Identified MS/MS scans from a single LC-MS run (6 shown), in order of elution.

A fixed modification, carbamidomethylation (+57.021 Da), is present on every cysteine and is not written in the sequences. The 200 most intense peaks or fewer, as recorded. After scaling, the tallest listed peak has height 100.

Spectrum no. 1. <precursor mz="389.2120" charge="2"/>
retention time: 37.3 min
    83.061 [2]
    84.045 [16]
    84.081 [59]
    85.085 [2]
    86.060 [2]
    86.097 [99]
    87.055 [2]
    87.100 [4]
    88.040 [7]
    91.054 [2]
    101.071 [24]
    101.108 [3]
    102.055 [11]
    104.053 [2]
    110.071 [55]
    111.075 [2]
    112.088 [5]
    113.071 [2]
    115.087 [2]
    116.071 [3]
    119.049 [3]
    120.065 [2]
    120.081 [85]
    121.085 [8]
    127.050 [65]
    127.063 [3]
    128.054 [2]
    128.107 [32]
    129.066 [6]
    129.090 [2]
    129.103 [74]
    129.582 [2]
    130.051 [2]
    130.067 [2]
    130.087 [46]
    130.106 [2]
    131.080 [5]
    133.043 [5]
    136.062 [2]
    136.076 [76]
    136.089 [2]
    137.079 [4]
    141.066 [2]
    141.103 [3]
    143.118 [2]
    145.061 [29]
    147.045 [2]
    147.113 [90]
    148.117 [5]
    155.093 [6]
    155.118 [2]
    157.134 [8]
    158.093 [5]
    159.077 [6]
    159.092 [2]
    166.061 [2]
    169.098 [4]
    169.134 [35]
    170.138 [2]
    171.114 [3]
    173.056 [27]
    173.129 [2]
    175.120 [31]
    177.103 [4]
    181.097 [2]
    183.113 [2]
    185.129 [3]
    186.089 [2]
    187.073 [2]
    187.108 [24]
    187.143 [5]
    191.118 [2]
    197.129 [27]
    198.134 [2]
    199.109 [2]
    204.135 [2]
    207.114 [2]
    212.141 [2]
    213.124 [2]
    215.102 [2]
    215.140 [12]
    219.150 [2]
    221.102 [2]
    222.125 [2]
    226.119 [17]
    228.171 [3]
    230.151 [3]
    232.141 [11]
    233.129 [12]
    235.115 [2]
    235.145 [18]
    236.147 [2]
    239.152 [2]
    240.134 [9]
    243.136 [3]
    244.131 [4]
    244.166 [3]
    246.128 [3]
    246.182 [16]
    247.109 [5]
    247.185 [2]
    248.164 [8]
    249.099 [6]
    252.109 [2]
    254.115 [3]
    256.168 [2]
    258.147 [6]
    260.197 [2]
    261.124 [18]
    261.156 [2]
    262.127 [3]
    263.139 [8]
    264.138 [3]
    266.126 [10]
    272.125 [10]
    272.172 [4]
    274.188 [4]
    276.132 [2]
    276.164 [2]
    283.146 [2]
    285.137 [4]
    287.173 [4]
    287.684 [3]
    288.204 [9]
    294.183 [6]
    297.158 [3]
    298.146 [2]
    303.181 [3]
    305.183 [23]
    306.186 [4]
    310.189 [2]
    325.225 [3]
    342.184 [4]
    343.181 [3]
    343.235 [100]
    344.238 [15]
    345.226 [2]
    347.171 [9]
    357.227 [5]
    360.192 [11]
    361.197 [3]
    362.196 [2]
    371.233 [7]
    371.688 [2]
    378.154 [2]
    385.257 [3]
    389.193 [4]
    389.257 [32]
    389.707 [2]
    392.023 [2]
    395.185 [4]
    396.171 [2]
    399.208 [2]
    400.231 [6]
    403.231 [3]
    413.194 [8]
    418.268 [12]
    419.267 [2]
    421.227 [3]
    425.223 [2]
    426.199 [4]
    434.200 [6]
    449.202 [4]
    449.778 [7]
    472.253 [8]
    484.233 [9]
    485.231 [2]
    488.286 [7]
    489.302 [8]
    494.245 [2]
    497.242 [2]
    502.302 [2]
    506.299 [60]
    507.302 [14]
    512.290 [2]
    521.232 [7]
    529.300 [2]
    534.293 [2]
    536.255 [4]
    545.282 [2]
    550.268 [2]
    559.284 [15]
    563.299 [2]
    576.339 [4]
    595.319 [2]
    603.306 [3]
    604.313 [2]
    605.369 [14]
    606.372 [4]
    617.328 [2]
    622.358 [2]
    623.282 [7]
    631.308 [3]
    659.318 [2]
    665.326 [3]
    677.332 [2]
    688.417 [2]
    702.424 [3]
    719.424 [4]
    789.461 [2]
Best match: GDVYPVK
Chance of being right: 95%
Modifications: none; Precursor error: +3.3 ppm; Backbone bonds with an ion: 5 of 6; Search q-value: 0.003; Neutral mass: 776.409 Da
Fragment matches:
  147.113 y1+
  246.182 y2+
  343.235 y3+
  506.299 y4+
  605.369 y5+
  173.056 b2+
  272.125 b3+
  631.308 b6+
  129.103 y1-H2O+
  130.087 y1-NH3+
  228.171 y2-H2O+
  325.225 y3-H2O+
  488.286 y4-H2O+
  254.115 b3-H2O+
  145.061 a2+
  244.131 a3+
  360.192 internal-VYP
  84.081 imm(K-NH3)
  88.040 imm(D)
  101.108 imm(K)
  136.076 imm(Y)
  85.085 imm(K-NH3) isotope
  137.079 imm(Y) isotope
  148.117 y1+ isotope
  247.185 y2+ isotope
  344.238 y3+ isotope
  361.197 internal-VYP isotope
  507.302 y4+ isotope
  606.372 y5+ isotope

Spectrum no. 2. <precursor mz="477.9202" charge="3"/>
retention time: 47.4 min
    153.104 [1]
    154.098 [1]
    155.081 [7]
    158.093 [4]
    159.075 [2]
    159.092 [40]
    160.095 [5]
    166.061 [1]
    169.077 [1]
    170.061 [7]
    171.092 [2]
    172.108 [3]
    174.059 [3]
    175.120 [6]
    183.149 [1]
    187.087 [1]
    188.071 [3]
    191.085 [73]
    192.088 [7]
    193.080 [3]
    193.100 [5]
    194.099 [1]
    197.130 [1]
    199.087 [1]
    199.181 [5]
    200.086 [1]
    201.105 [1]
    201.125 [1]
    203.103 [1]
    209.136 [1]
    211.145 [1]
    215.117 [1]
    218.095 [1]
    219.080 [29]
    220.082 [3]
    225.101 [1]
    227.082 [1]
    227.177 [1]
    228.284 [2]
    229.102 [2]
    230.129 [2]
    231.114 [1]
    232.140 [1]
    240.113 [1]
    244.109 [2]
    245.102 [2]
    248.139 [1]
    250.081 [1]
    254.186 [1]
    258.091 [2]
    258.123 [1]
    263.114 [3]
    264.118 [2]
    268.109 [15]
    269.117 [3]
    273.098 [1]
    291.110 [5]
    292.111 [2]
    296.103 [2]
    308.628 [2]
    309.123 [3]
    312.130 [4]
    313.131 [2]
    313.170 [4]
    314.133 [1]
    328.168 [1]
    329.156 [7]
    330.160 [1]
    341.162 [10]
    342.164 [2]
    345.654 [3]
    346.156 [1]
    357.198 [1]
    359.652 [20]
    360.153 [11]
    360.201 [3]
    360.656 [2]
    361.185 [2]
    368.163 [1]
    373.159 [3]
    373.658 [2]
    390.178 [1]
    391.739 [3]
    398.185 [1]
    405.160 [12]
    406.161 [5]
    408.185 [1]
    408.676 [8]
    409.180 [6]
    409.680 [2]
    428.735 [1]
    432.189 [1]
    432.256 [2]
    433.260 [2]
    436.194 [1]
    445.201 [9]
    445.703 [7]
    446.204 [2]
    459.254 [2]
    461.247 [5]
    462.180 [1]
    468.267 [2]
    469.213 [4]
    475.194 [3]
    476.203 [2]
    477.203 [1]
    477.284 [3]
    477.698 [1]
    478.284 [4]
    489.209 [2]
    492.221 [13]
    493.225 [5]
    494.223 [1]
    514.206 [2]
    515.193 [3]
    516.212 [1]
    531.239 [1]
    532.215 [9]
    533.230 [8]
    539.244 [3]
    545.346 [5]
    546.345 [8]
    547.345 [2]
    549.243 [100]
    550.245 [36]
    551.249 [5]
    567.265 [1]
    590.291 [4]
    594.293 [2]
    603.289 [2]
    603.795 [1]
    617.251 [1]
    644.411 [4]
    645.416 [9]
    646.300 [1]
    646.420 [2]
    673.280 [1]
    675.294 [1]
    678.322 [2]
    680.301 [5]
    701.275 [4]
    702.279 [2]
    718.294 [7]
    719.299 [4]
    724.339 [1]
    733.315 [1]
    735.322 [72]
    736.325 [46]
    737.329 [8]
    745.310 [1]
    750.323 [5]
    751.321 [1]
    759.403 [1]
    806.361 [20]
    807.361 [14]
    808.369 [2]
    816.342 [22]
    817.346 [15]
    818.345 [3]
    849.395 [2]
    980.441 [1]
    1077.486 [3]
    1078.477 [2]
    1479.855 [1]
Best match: LLKPMVCETGQR
Chance of being right: 90%
Modifications: only the fixed ones; Precursor error: +1.0 ppm; Backbone bonds with an ion: 9 of 11; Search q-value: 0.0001; Protein: Elongation factor Tu (692807, Q2F6A6); Species: Bombyx mori; Neutral mass: 1430.739 Da
Fragment matches:
  175.120 y1+
  360.201 y3+
  461.247 y4+
  590.291 y5+
  750.323 y6+
  849.395 y7+
  980.441 y8+
  1077.486 y9+
  539.244 y9++
  603.289 y10++
  227.177 b2+
  158.093 y1-NH3+
  594.293 y10-H2O++
  199.181 a2+
  603.795 y10++ isotope
  751.321 y6+ isotope

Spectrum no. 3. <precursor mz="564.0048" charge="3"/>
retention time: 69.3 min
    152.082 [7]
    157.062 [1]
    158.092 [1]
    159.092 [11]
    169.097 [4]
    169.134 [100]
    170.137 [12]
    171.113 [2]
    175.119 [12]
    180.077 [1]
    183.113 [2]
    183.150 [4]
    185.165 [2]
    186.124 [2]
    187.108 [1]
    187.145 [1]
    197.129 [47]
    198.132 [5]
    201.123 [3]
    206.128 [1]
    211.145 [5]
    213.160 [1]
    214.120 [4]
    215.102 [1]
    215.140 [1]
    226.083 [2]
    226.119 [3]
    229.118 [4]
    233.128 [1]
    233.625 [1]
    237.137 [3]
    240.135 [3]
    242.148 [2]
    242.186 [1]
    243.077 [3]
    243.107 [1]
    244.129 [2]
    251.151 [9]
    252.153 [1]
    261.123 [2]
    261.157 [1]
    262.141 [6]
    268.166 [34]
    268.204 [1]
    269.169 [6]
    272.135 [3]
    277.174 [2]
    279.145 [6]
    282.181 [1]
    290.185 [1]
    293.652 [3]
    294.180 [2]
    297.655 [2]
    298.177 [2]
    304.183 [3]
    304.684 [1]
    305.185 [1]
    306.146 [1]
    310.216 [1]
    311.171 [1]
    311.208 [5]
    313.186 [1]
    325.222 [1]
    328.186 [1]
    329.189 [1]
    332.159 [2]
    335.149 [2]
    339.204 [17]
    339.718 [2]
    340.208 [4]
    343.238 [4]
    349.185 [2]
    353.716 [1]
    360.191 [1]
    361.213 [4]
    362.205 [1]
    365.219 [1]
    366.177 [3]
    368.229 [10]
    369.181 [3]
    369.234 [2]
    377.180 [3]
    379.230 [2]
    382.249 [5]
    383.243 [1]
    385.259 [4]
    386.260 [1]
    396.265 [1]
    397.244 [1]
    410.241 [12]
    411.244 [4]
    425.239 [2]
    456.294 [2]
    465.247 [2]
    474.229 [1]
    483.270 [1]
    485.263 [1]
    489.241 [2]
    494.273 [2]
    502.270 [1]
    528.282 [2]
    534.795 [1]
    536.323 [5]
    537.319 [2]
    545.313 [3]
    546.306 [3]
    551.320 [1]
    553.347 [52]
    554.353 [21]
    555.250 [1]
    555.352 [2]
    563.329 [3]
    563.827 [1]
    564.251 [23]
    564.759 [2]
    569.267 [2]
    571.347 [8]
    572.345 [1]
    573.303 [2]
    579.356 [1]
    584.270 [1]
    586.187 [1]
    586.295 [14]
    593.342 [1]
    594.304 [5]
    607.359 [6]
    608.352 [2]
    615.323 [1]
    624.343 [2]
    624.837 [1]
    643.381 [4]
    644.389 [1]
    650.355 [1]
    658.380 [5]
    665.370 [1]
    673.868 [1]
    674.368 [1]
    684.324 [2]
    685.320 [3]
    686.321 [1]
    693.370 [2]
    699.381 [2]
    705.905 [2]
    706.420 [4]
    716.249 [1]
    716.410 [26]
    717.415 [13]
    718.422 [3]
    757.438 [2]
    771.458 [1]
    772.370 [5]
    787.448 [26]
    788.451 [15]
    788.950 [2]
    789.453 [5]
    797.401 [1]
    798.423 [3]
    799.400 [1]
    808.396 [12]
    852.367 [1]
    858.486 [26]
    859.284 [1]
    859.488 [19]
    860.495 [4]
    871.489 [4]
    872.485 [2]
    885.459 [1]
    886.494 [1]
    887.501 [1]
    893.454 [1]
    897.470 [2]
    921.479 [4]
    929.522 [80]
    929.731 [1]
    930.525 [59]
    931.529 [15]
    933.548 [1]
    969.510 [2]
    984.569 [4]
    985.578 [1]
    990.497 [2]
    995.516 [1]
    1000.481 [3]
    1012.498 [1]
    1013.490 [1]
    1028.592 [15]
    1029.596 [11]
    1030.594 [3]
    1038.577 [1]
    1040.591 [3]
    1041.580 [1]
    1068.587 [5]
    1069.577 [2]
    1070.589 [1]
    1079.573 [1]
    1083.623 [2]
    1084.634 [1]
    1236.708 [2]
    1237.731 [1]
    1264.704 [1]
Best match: LKEVHVINVSPLVDK
Chance of being right: 90%
Modifications: none; Precursor error: +5.9 ppm; Backbone bonds with an ion: 9 of 14; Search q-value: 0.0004; Protein: CRAL-TRIO domain-containing protein (A0A8R2AJ51); Species: Bombyx mori; Neutral mass: 1688.993 Da
Fragment matches:
  262.141 y2+
  361.213 y3+
  571.347 y5+
  658.380 y6+
  757.438 y7+
  379.230 y7++
  871.489 y8+
  984.569 y9+
  1083.623 y10+
  242.186 b2+
  607.359 b5+
  304.183 b5++
  706.420 b6+
  353.716 b6++
  933.548 b8+
  244.129 y2-H2O+
  553.347 y5-H2O+
  277.174 y5-H2O++
  716.410 y13-NH3++
  551.320 b10-H2O++
  343.238 a3+
  304.684 b5++ isotope
  305.185 b5++ 2nd isotope
  554.353 y5-H2O+ isotope
  555.352 y5-H2O+ 2nd isotope
  572.345 y5+ isotope
  872.485 y8+ isotope
  985.578 y9+ isotope
  1084.634 y10+ isotope
Probably co-isolated: RDPPQVDIWPQGER (3+, m/z 564.95): y1+ 175.119, b2+ 272.135, y4+ 489.241, y5+ 586.295, b5+ 594.304, b6+ 693.370, b7+ 808.396, y7+ 885.459, b8+ 921.479, y8+ 1000.481

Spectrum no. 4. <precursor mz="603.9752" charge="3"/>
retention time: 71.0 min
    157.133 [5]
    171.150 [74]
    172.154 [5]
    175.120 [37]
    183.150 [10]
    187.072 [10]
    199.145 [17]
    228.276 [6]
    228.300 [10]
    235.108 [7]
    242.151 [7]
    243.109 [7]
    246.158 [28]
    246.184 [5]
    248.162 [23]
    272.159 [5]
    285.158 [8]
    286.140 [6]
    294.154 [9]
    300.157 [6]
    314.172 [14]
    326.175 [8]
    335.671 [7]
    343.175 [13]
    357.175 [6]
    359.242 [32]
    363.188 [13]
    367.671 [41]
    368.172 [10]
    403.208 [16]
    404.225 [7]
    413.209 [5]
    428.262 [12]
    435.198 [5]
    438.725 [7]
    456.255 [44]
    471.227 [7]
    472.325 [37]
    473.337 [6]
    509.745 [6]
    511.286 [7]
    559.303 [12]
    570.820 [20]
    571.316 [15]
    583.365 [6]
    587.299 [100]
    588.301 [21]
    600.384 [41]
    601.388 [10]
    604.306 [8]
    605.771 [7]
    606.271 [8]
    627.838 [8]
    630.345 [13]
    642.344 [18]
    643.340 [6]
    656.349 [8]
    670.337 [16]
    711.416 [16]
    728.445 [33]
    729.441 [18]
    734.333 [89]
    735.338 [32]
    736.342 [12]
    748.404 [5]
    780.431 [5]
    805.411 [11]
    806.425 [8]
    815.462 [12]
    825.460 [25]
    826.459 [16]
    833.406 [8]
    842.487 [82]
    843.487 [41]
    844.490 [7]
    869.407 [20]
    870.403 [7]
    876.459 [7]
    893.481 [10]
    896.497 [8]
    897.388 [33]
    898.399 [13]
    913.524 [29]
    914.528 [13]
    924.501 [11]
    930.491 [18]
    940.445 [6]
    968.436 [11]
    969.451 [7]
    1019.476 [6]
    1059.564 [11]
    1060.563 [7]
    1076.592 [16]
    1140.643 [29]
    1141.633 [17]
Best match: RGEIMM(ox)YANQQLLAR
Chance of being right: 99%
Modifications: oxidation on M6; Precursor error: +0.7 ppm; Backbone bonds with an ion: 12 of 14; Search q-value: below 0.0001; Neutral mass: 1808.904 Da
Fragment matches:
  175.120 y1+
  246.158 y2+
  359.242 y3+
  472.325 y4+
  600.384 y5+
  728.445 y6+
  842.487 y7+
  913.524 y8+
  1076.592 y9+
  343.175 b3+
  456.255 b4+
  587.299 b5+
  294.154 b5++
  734.333 b6+
  367.671 b6++
  968.436 b8+
  605.771 b10++
  711.416 y6-NH3+
  825.460 y7-NH3+
  896.497 y8-NH3+
  1059.564 y9-NH3+
  670.337 b6-CH4SO+
  833.406 b7-CH4SO+
  428.262 a4+
  559.303 a5+
  940.445 a8+
  187.072 internal-GE
  235.108 internal-YA
  242.151 internal-QL
  243.109 internal-NQ
  300.157 internal-GEI
  368.172 b6++ isotope
  588.301 b5+ isotope
  601.388 y5+ isotope
  606.271 b10++ isotope
  729.441 y6+ isotope
  735.338 b6+ isotope
  736.342 b6+ 2nd isotope
  826.459 y7-NH3+ isotope
  843.487 y7+ isotope
  844.490 y7+ 2nd isotope
  914.528 y8+ isotope
  1060.563 y9-NH3+ isotope

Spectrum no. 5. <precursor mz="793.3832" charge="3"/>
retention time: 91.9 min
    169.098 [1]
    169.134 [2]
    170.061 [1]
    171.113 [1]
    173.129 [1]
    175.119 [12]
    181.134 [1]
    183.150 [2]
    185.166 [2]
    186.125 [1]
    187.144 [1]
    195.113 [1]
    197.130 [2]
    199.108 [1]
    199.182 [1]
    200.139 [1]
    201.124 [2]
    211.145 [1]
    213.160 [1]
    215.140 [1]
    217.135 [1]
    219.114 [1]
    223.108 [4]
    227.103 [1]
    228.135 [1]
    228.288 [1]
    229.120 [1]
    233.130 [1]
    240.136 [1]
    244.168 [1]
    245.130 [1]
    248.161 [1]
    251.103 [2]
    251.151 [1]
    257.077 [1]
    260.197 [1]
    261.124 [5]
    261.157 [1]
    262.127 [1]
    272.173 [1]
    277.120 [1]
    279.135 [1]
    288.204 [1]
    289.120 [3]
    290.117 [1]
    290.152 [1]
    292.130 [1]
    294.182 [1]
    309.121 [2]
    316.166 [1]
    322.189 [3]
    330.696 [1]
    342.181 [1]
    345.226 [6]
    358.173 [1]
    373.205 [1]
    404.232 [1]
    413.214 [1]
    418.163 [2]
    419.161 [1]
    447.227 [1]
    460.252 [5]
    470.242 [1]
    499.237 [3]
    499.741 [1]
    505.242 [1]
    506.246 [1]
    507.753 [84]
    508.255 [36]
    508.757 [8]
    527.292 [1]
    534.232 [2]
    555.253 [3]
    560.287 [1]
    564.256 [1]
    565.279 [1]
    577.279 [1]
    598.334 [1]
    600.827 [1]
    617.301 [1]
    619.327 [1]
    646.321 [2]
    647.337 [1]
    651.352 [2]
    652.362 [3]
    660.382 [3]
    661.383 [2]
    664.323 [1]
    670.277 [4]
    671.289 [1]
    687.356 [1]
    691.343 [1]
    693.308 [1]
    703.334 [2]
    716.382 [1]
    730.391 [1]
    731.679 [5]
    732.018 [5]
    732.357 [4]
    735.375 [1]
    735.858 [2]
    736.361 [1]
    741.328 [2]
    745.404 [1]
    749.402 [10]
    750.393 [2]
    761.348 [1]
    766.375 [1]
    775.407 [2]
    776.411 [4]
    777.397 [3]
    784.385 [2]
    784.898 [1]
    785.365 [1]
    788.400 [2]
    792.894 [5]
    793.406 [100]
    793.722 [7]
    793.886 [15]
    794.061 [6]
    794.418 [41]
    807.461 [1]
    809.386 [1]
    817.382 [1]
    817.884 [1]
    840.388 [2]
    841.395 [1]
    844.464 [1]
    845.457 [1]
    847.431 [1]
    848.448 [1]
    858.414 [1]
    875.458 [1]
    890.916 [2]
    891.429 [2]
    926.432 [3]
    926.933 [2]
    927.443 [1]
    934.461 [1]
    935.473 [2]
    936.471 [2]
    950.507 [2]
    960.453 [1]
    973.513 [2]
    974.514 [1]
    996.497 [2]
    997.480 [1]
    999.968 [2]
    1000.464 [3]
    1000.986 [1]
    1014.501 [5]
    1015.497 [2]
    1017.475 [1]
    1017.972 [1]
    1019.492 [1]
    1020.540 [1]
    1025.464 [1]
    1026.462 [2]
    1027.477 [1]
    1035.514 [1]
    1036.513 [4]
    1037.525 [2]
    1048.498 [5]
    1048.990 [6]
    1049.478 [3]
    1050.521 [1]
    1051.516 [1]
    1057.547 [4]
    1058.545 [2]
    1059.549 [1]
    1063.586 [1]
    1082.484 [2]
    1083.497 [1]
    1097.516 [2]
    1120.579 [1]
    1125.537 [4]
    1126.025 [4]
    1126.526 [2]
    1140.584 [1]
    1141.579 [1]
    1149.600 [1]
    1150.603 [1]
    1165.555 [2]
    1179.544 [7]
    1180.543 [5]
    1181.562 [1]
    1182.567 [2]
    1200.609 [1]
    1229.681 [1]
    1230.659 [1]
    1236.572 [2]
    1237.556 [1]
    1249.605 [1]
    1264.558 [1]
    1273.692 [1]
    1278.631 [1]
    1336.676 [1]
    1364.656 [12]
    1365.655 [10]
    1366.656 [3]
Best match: KGPPFAFVEFEDPRDADDAVR
Chance of being right: 99%
Modifications: none; Precursor error: -2.6 ppm; Backbone bonds with an ion: 16 of 20; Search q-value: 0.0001; Protein: RRM domain-containing protein (A0A8R2GAW3); Species: Bombyx mori; Neutral mass: 2377.128 Da
Fragment matches:
  175.119 y1+
  345.226 y3+
  460.252 y4+
  646.321 y6+
  761.348 y7+
  1014.501 y9+
  507.753 y9++
  703.334 y12++
  817.382 y14++
  890.916 y15++
  926.432 y16++
  999.968 y17++
  1048.498 y18++
  731.679 y19+++
  1125.537 y20++
  186.125 b2+
  527.292 b5+
  598.334 b6+
  745.404 b7+
  373.205 b7++
  844.464 b8+
  973.513 b9+
  1120.579 b10+
  1364.656 b12+
  1017.475 b18++
  279.135 y5-H2O++
  996.497 y9-H2O+
  997.480 y9-NH3+
  499.237 y9-NH3++
  169.098 b2-NH3+
  858.414 b15-NH3++
  171.113 internal-AV
  195.113 internal-PP
  201.124 internal-VE-CO
  217.135 internal-PF-CO
  219.114 internal-FA
  229.120 internal-VE
  245.130 internal-PF
  277.120 internal-EF
  316.166 internal-PFA
  342.181 internal-PPF
  447.227 internal-AFVE
  555.253 internal-PRDAD
  560.287 internal-PPFAF
  691.343 internal-PFAFVE
  499.741 y9-NH3++ isotope
  508.255 y9++ isotope
  508.757 y9++ 2nd isotope
  732.018 y19+++ isotope
  732.357 y19+++ 2nd isotope
  817.884 y14++ isotope
  926.933 y16++ isotope
  974.514 b9+ isotope
  1000.464 y17++ isotope
  1015.497 y9+ isotope
  1017.972 b18++ isotope
  1365.655 b12+ isotope
  1366.656 b12+ 2nd isotope

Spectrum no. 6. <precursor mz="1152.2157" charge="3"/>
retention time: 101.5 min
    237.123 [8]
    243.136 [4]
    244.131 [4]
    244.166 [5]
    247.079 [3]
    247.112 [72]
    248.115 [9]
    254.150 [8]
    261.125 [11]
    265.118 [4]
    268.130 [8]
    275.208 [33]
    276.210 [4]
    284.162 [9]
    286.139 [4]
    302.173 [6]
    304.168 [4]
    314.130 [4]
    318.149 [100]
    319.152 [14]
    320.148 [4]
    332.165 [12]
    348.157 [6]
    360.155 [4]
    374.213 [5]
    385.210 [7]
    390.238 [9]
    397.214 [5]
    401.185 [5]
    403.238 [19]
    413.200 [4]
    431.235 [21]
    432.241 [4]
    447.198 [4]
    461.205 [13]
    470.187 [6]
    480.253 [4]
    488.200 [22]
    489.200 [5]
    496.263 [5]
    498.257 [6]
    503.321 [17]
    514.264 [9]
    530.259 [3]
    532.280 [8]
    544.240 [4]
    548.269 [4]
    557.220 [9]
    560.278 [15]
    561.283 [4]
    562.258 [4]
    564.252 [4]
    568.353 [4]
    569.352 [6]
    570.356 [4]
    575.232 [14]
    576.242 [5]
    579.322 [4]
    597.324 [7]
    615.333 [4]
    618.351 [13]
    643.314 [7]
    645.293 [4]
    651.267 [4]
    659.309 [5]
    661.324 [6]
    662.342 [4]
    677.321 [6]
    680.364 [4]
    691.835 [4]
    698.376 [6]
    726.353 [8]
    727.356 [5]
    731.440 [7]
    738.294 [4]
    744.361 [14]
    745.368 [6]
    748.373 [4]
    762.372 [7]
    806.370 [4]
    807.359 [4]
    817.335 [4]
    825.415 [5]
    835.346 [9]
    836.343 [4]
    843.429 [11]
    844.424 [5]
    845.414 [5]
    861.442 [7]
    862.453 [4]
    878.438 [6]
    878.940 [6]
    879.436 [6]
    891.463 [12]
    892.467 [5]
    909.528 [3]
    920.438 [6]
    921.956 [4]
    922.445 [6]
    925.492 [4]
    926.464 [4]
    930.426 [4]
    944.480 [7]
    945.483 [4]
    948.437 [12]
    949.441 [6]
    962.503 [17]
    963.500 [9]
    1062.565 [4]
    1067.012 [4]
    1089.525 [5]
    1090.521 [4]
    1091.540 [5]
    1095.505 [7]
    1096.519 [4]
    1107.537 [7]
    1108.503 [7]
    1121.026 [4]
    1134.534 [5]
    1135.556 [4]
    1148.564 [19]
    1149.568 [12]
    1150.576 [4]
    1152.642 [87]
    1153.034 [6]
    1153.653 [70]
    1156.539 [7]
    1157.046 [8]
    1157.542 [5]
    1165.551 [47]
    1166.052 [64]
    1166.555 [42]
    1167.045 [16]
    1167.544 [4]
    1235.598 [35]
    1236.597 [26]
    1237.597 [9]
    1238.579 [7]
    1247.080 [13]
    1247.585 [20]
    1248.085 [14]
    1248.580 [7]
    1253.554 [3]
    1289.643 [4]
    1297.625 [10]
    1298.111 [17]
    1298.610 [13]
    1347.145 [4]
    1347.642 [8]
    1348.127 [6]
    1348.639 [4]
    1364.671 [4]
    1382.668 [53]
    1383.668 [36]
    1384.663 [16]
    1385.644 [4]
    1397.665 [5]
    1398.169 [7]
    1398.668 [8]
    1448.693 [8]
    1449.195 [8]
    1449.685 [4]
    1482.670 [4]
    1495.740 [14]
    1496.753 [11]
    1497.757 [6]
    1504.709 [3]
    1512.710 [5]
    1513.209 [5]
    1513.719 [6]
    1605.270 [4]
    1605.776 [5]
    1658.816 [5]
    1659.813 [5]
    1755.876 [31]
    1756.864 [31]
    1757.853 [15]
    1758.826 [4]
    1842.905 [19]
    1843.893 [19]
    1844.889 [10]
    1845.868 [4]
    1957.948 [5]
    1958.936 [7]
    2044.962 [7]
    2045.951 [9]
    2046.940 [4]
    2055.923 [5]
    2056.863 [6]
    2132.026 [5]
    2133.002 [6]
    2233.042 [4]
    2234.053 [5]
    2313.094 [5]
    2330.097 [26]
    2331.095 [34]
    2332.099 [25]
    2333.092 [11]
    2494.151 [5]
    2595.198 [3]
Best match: VM(ox)ALETTVTYPTSSDSPYIFSGEACLDLDKK
Chance of being right: 99%
Modifications: oxidation on M2; Precursor error: +1.3 ppm; Backbone bonds with an ion: 26 of 30; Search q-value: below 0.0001; Neutral mass: 3453.625 Da
Fragment matches:
  275.208 y2+
  390.238 y3+
  503.321 y4+
  618.351 y5+
  731.440 y6+
  891.463 y7+
  1091.540 y9+
  1148.564 y10+
  1235.598 y11+
  1382.668 y12+
  691.835 y12++
  1495.740 y13+
  748.373 y13++
  1658.816 y14+
  1755.876 y15+
  878.438 y15++
  1842.905 y16+
  921.956 y16++
  1957.948 y17+
  2044.962 y18+
  2233.042 y20+
  2330.097 y21+
  1165.551 y21++
  1247.080 y22++
  1347.145 y24++
  1397.665 y25++
  1512.710 y27++
  247.112 b2+
  318.149 b3+
  431.235 b4+
  560.278 b5+
  661.324 b6+
  762.372 b7+
  861.442 b8+
  1108.503 y20-NH3++
  1156.539 y21-H2O++
  1238.579 y22-NH3++
  254.150 b3-CH4SO+
  597.324 b6-CH4SO+
  643.314 b6-H2O+
  698.376 b7-CH4SO+
  744.361 b7-H2O+
  843.429 b8-H2O+
  944.480 b9-H2O+
  1107.537 b10-H2O+
  403.238 a4+
  532.280 a5+
  237.123 internal-TY-CO
  243.136 internal-LE
  244.131 internal-DK
  261.125 internal-YP
  265.118 internal-TY
  268.130 internal-PTS-H2O
  284.162 internal-TTV-H2O
  286.139 internal-PTS
  302.173 internal-TTV
  332.165 internal-M(ox)AL
  348.157 internal-SPY
  461.205 internal-M(ox)ALE
  488.200 internal-PTSSD
  575.232 internal-PTSSDS
  248.115 b2+ isotope
  276.210 y2+ isotope
  319.152 b3+ isotope
  432.241 b4+ isotope
  489.200 internal-PTSSD isotope
  561.283 b5+ isotope
  745.368 b7-H2O+ isotope
  862.453 b8+ isotope
  878.940 y15++ isotope
  879.436 y15++ 2nd isotope
  892.467 y7+ isotope
  945.483 b9-H2O+ isotope
  1149.568 y10+ isotope
  1150.576 y10+ 2nd isotope
  1157.046 y21-H2O++ isotope
  1157.542 y21-H2O++ 2nd isotope
  1166.052 y21++ isotope
  1166.555 y21++ 2nd isotope
  1236.597 y11+ isotope
  1237.597 y11+ 2nd isotope
  1247.585 y22++ isotope
  1248.085 y22++ 2nd isotope
  1248.580 y22++ 3rd isotope
  1347.642 y24++ isotope
  1383.668 y12+ isotope
  1384.663 y12+ 2nd isotope
  1398.169 y25++ isotope
  1398.668 y25++ 2nd isotope
  1496.753 y13+ isotope
  1497.757 y13+ 2nd isotope
  1513.209 y27++ isotope
  1513.719 y27++ 2nd isotope
  1659.813 y14+ isotope
  1756.864 y15+ isotope
  1757.853 y15+ 2nd isotope
  1843.893 y16+ isotope
  1844.889 y16+ 2nd isotope
  1958.936 y17+ isotope
  2045.951 y18+ isotope
  2046.940 y18+ 2nd isotope
  2234.053 y20+ isotope
  2331.095 y21+ isotope
  2332.099 y21+ 2nd isotope
  2333.092 y21+ 3rd isotope

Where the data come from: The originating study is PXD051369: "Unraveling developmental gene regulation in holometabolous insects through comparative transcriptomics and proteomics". The specimen is from Bombyx mori. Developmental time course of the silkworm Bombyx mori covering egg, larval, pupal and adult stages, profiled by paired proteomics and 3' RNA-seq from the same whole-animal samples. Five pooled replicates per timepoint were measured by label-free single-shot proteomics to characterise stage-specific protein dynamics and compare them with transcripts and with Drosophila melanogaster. enzyme=trypsin. The instrument was Orbitrap Exploris 480, and the fragmentation method was HCD.